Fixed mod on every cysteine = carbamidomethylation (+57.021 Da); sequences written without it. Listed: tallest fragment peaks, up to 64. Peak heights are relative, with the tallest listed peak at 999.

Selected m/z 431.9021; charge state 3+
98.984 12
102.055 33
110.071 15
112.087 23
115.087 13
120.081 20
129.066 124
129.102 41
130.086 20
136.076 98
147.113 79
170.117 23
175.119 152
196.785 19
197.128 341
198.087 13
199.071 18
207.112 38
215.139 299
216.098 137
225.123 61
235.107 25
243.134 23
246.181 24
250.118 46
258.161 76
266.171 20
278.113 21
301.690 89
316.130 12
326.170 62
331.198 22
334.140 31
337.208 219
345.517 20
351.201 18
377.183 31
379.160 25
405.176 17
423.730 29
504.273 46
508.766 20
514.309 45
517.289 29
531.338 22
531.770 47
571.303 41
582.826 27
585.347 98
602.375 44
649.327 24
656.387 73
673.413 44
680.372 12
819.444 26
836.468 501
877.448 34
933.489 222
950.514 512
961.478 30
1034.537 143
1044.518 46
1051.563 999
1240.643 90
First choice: EITNYAATVRR - 99%
Modifications: none
Formula: C55H92N18O18
Theoretical neutral mass: 1292.6837 Da
Intensity explained: 74%
Backbone bonds with an ion: 8 of 10
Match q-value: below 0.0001
Protein match: Methyltransferase (SMACR_09744, A0A8S8ZB57)
Organism: Sordaria macrospora
Precursor neutral mass: 1292.684 Da
Identified fragments: 102.055 a1 | 112.087 imm(R-NH3) | 136.076 imm(Y) | 175.119 y1 | 198.087 internal TN-H2O | 207.112 internal YA-CO | 215.139 a2 | 216.098 internal TN | 225.123 b2-H2O | 235.107 internal YA | 243.134 b2 | 250.118 internal NY-CO | 266.171 y4++ | 278.113 internal NY | 301.690 y5++ | 326.170 b3-H2O | 337.208 y6++ | 379.160 internal TNY | 514.309 y4-NH3 | 531.338 y4 | 582.826 y10++ | 585.347 y5-NH3 | 602.375 y5 | 656.387 y6-NH3 | 673.413 y6 | 819.444 y7-NH3 | 836.468 y7 | 933.489 y8-NH3 | 950.514 y8 | 1034.537 y9-NH3 | 1051.563 y9

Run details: Taxonomy: Sordaria macrospora. Sample conditions: strain: R19027 (wild type); genotype: wild type; genome: PRJNA391581; material: mycelium; time: 7 days; medium: BMM liquid medium; method: trypsin digestion, pH 8. Proteolysis: trypsin.